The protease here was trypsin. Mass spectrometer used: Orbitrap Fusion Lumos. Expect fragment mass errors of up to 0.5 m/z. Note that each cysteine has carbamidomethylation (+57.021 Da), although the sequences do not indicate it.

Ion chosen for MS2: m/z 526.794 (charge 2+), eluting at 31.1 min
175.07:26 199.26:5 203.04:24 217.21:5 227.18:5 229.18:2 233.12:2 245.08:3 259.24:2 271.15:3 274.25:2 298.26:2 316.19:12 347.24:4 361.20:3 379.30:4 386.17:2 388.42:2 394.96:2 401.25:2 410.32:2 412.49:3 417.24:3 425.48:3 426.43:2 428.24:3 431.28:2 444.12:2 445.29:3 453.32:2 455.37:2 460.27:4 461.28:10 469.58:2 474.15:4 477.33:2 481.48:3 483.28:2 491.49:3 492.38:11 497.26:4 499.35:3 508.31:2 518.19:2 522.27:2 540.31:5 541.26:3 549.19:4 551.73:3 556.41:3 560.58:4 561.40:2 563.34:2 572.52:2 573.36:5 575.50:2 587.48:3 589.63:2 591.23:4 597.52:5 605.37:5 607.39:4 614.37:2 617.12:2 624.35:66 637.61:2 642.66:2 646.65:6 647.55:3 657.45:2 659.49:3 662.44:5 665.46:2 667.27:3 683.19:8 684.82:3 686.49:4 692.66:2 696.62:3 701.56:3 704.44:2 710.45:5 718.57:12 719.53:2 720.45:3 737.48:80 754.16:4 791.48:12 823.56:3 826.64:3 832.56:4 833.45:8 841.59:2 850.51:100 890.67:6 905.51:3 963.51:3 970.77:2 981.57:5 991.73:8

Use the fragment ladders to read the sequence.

The precursor's neutral mass is 1051.573 Da, given m/z 526.794 and charge 2+.

Stepping through the y ions from the C-terminus, beginning from water plus a proton (19.018):
y(n) 347.24: +328.22 = a gap of unknown composition
y(n) 461.28: +114.04 = N
y(n) 624.35: +163.07 = Y
y(n) 737.48: +113.13 = L/I
y(n) 850.51: +113.03 = L/I
y(n) 981.57: +131.06 = M
Remainder from the last y ion to MH+: 71.01 = A

From the N-terminus, the b series, with one proton (1.007) as its origin:
b2 203.04: +202.03 = a gap (could be A + M, or D + S, or T + T, in either order)
b3 316.19: +113.15 = L/I

Reading, N- to C-terminus: AMLLYN[gap 328.22] (unresolved stretches are given as masses). Any L could be I.

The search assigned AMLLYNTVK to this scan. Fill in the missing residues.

328.22 = TVK (calculated 328.211)
The whole peptide comes to 1051.574 Da, against 1051.573 measured.

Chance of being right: 99%
Identified fragments: 175.07 a2 | 203.04 b2 | 229.18 y2-NH3 | 298.26 b3-H2O | 316.19 b3 | 347.24 y3 | 461.28 y4 | 624.35 y5 | 720.45 y6-NH3 | 737.48 y6 | 833.45 y7-NH3 | 850.51 y7 | 963.51 y8-H2O | 981.57 y8